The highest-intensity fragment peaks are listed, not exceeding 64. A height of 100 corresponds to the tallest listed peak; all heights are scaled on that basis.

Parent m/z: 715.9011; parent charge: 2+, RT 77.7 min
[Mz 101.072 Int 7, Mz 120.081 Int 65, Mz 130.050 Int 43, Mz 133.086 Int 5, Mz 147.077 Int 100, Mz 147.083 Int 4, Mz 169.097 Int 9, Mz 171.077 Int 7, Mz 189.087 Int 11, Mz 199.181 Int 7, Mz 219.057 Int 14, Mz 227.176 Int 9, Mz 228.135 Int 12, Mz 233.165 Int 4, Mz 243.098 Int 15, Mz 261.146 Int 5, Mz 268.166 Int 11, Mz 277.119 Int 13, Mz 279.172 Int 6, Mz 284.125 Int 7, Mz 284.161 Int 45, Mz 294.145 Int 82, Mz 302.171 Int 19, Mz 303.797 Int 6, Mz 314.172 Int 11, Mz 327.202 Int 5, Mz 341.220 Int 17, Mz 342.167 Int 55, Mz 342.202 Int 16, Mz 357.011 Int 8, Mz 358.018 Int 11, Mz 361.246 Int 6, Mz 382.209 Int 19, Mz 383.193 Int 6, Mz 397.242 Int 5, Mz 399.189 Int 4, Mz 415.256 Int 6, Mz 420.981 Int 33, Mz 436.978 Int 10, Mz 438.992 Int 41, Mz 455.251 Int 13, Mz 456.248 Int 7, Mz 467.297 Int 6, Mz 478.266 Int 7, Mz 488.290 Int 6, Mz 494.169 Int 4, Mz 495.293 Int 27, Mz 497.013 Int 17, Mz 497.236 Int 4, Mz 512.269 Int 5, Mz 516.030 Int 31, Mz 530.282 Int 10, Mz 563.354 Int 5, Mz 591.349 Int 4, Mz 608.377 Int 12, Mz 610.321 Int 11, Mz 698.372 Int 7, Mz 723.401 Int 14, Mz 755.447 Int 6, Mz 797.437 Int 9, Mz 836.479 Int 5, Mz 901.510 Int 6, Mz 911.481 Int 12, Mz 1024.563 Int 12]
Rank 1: STLLDPAVNLLFQ (near certain)
PTMs: none | Calculated mass: 1429.7817 Da | Explained intensity: 63% | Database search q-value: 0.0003 | Termini: one end was not made by the enzyme
Peak labels: [(147.077, "y1"), (294.145, "y2"), (901.510, "y8"), (189.087, "b2"), (302.171, "b3"), (415.256, "b4"), (530.282, "b5"), (698.372, "b7"), (797.437, "b8"), (911.481, "b9"), (1024.563, "b10"), (130.050, "y1-NH3"), (277.119, "y2-NH3"), (171.077, "b2-H2O"), (284.161, "b3-H2O"), (397.242, "b4-H2O"), (512.269, "b5-H2O"), (169.097, "internal PA"), (199.181, "internal LL-CO"), (227.176, "internal LL"), (228.135, "internal NL"), (268.166, "internal PAV"), (284.125, "internal DPA"), (327.202, "internal VNL"), (341.220, "internal NLL"), (342.202, "internal LLD"), (382.209, "internal PAVN"), (383.193, "internal DPAV"), (488.290, "internal NLLF"), (495.293, "internal PAVNL"), (608.377, "internal PAVNLL"), (101.072, "imm. Q"), (120.081, "imm. F")]

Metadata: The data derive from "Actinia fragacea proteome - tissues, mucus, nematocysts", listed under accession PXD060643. Sample from Actinia fragacea. Conditions of this sample: extract: SDT buffer protein extract, trypsin digest. Digestion of the proteins employed trypsin. These are HCD spectra acquired on Q Exactive HF.